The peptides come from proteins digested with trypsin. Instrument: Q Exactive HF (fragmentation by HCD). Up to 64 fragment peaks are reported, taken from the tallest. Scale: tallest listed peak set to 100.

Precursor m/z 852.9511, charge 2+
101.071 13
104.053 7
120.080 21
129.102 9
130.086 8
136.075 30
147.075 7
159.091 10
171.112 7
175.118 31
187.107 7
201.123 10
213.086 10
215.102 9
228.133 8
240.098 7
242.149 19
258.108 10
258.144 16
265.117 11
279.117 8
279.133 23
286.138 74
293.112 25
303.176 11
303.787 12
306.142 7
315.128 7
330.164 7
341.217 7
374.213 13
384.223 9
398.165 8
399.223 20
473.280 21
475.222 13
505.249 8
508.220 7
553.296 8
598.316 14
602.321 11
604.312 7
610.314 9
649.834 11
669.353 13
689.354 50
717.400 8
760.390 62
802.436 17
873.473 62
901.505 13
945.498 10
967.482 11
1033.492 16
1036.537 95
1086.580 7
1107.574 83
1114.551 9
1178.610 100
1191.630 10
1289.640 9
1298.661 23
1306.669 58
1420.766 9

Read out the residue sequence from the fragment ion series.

At charge 2+, a precursor m/z of 852.9511 gives a neutral mass of 1703.888 Da.

Beginning at water plus a proton (19.018), read the y ions from the C-terminus:
y1 175.118: +156.100 = R
y2 303.176: +128.058 = Q
y3 374.213: +71.037 = A
y4 473.280: +99.067 = V
y5 602.321: +129.041 = E
y6 689.354: +87.033 = S
y7 760.390: +71.036 = A
y8 873.473: +113.083 = L/I
y9 1036.537: +163.064 = Y
y10 1107.574: +71.037 = A
y11 1178.610: +71.036 = A
y12 1306.669: +128.059 = Q
Mass difference, last y ion to MH+: 398.23 = a gap, left open

Starting from a proton (1.007), the b series reads from the N-terminus:
b? 286.138: +285.131 = maybe E + R, or V + W; order not shown
b? 399.223: +113.085 = L/I
b? 598.316: +199.093 = maybe A + Q; order not shown
b? 669.353: +71.037 = A
b? 945.498: +276.145 = maybe L/I + Y; order not shown

These steps get as far as [gap 285.131]LQAAYLASEVAQR, leaving the gaps open. Read L as L or I.

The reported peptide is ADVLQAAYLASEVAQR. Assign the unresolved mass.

ADV weighs 285.132, for the gap of 285.131.
Calculated mass 1703.884 Da; observed 1703.888 Da.

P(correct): 99%
Explained peaks: immonium Q at 101.071 | immonium Y at 136.075 | internal VA at 171.112 | y1 at 175.118 | internal DV-CO at 187.107 | internal DV at 215.102 | internal LQ at 242.149 | a3 at 258.144 | b3 at 286.138 | y2 at 303.176 | internal AAY at 306.142 | internal VLQ at 341.217 | y3 at 374.213 | internal LQAA at 384.223 | b4 at 399.223 | y4 at 473.280 | b6 at 598.316 | y5 at 602.321 | b7 at 669.353 | y6 at 689.354 | y7 at 760.390 | y8 at 873.473 | b9 at 945.498 | y9 at 1036.537 | y10 at 1107.574 | y11 at 1178.610 | y12-NH3 at 1289.640 | y12 at 1306.669